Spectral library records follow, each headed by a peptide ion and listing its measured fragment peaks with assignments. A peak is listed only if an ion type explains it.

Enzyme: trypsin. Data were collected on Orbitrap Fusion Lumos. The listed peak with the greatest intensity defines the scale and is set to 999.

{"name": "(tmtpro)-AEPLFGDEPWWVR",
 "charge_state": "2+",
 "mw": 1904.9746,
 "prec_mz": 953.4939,
 "peak_list": {"175.118": [219, "y1"], "256.143": [73, "internal PW-CO"], "284.138": [113, "internal PW"], "305.213": [151, "intact tag"], "348.255": [141, "a1"], "376.250": [631, "b1"], "443.238": [115, "y3-NH3"], "460.263": [106, "y3"], "470.215": [120, "internal PWW"], "477.298": [254, "a2"], "505.292": [999, "b2"], "602.345": [113, "b3"], "687.433": [75, "a4"], "715.427": [208, "b4"], "726.368": [60, "y5-NH3"], "743.396": [978, "y5"], "854.424": [87, "y6-H2O"], "862.503": [89, "b5"], "872.438": [944, "y6"], "944.987": [70, "precursor-NH3^2+"], "1034.545": [262, "b7"], "1044.486": [124, "y8"], "1163.581": [256, "b8"], "1191.546": [65, "y9"], "1401.692": [546, "y11"], "1530.724": [64, "y12"]}}
Match confidence: very strong, 99%

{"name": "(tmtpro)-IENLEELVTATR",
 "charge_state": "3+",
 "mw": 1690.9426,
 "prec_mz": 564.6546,
 "peak_list": {"175.119": [103, "y1"], "259.092": [102, "internal EE"], "305.215": [131, "intact tag"], "347.204": [125, "y3"], "390.304": [64, "a1"], "418.298": [327, "b1"], "448.250": [427, "y4"], "547.317": [385, "y5"], "660.404": [280, "y6"], "661.383": [999, "b3"], "746.473": [125, "a4"], "771.432": [89, "y7-H2O"], "774.467": [272, "b4"], "789.445": [351, "y7"], "903.513": [184, "b5"], "918.488": [125, "y8"], "1032.551": [218, "b6"]}}
Match confidence: very strong, 99%

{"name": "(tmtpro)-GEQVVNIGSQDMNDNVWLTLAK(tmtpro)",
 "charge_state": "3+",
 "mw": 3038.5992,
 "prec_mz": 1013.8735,
 "peak_list": {"159.091": [50, "immonium W"], "214.118": [29, "internal VN"], "230.077": [42, "internal ND"], "272.176": [68, "internal WL-CO"], "300.170": [41, "internal WL"], "305.215": [52, "intact tag"], "329.145": [30, "internal DNV"], "331.124": [31, "internal SQD"], "344.120": [36, "internal NDN"], "383.207": [51, "internal WLT-H2O"], "388.145": [69, "internal GSQD"], "401.218": [42, "internal WLT"], "443.187": [98, "internal NDNV"], "451.319": [702, "y1"], "491.278": [106, "b2"], "522.356": [999, "y2"], "619.336": [339, "b3"], "635.440": [421, "y3"], "690.409": [118, "a4"], "718.404": [723, "b4"], "718.472": [39, "y4-H2O"], "736.488": [792, "y4"], "789.477": [45, "a5"], "817.472": [759, "b5"], "831.562": [46, "y5-H2O"], "849.571": [417, "y5"], "903.518": [37, "a6"], "931.515": [659, "b6"], "1016.607": [57, "a7"], "1035.650": [436, "y6"], "1044.598": [639, "b7"], "1101.620": [157, "b8"], "1134.717": [28, "y7"], "1188.654": [84, "b9"], "1316.710": [77, "b10"], "1431.739": [97, "b11"], "1562.783": [49, "b12"]}}
Match confidence: very strong, 99%

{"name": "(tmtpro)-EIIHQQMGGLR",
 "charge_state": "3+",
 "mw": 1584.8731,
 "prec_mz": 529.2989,
 "peak_list": {"110.071": [634, "immonium H"], "266.124": [81, "internal HQ"], "305.213": [143, "intact tag"], "345.223": [60, "y3"], "385.219": [71, "y4-NH3"], "394.182": [32, "internal HQQ"], "399.245": [235, "b4^2+"], "402.245": [238, "y4"], "434.256": [566, "b1"], "463.274": [216, "b5^2+"], "463.734": [193, "y8^2+"], "519.346": [130, "a2"], "523.622": [190, "precursor-NH3^3+"], "527.302": [166, "b6^2+"], "533.286": [314, "y5"], "547.340": [999, "b2"], "632.430": [134, "a3"], "644.316": [146, "y6-NH3"], "660.424": [886, "b3"], "661.345": [551, "y6"], "772.376": [217, "y7-NH3"], "789.402": [840, "y7"], "797.488": [79, "b4"], "909.439": [57, "y8-NH3"], "926.460": [423, "y8"], "1039.542": [187, "y9"], "1152.634": [94, "y10"]}}
Match confidence: very strong, 99%

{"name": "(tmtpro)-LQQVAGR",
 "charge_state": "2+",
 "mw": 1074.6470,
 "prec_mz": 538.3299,
 "peak_list": {"175.119": [504, "y1"], "286.150": [266, "y3-NH3"], "303.176": [272, "y3"], "305.214": [264, "intact tag"], "390.303": [196, "a1"], "402.246": [116, "y4"], "418.298": [708, "b1"], "529.819": [116, "precursor-NH3^2+"], "530.305": [112, "y5"], "546.355": [640, "b2"], "641.336": [135, "y6-NH3"], "646.423": [82, "a3"], "658.367": [315, "y6"], "674.415": [999, "b3"], "773.483": [436, "b4"]}}
Match confidence: very strong, 99%

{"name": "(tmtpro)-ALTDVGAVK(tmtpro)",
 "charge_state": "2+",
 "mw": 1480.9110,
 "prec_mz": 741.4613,
 "peak_list": {"305.214": [299, "intact tag"], "348.257": [201, "a1"], "376.251": [679, "b1"], "451.320": [999, "y1"], "489.334": [428, "b2"], "550.388": [364, "y2"], "590.384": [175, "b3"], "621.428": [266, "y3"], "678.446": [872, "y4"], "705.409": [968, "b4"], "732.458": [186, "precursor-H2O^2+"], "777.513": [468, "y5"], "804.479": [572, "b5"], "861.498": [576, "b6"], "892.541": [154, "y6"], "932.532": [541, "b7"], "993.590": [242, "y7"], "1003.604": [69, "a8"], "1031.608": [544, "b8"], "1106.672": [267, "y8"]}}
Match confidence: very strong, 99%